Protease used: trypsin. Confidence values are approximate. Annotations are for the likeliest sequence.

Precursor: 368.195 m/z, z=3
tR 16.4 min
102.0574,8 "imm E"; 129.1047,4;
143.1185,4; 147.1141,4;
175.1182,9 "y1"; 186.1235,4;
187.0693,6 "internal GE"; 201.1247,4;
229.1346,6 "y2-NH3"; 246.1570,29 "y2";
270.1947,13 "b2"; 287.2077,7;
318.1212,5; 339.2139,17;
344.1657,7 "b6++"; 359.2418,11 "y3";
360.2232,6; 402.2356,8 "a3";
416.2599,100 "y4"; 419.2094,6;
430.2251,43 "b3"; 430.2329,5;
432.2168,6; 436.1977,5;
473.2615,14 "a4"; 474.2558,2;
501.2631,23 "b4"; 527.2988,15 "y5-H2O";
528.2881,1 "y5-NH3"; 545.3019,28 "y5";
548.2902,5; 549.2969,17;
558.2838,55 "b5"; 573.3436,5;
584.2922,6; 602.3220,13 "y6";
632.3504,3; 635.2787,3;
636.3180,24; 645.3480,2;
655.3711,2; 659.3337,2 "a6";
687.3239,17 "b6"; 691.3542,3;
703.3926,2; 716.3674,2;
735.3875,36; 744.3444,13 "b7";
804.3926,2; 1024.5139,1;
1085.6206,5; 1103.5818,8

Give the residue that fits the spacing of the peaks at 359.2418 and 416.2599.
The spacing of 57.0181 matches glycine (G), whose residue mass is 57.0215.

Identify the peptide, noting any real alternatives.
RIC[+57.0215]AGEGLAR
Certainty: 0.98